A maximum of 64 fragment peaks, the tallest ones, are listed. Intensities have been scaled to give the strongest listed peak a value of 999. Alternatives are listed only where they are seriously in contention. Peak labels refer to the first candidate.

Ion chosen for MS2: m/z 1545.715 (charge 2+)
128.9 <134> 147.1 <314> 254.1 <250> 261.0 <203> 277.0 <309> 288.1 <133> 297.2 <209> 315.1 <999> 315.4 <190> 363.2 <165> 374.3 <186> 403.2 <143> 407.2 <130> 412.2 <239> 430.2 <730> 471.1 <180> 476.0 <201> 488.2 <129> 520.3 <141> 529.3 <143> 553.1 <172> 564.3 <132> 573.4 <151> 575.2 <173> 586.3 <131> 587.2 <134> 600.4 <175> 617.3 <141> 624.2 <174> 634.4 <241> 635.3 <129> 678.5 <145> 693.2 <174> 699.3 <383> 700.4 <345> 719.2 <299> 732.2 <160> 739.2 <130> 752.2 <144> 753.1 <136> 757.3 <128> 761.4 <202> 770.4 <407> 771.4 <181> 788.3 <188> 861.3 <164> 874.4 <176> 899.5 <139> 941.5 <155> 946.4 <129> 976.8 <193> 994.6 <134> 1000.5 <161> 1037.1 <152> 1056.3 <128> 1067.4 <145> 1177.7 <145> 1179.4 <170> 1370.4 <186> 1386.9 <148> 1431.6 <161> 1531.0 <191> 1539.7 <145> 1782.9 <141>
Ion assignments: 147.1: y1 +K, 315.1: y3 +PA, 430.2: y4 +D, 529.3: y5 +V, 699.3: y7 +GI, 770.4: y8 +A, 899.5: y9 +E, 1177.7: y11 +MF, 520.3: b4, 634.4: b5 +N, 297.2: y3-H2O, 412.2: y4-H2O, 617.3: b5-NH3, 635.3: b5 isotope, 771.4: y8 isotope
Likeliest peptide: EKDFNTGFNAANNEFVDMFEAGIVDPAK (prob. 90%)
PTMs: none | Theoretical neutral mass: 3089.4077 Da | Matched intensity: 35% | Bond coverage: 10 of 27 | Measured neutral mass: 3089.415 Da

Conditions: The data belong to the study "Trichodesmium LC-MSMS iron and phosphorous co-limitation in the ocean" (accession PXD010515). Species of origin: Trichodesmium erythraeum IMS101. The sample: strain: IMS101. Cleavage enzyme: trypsin. Instrument | Orbitrap Fusion. Low-resolution MS/MS; allow 0.5 m/z on fragment masses.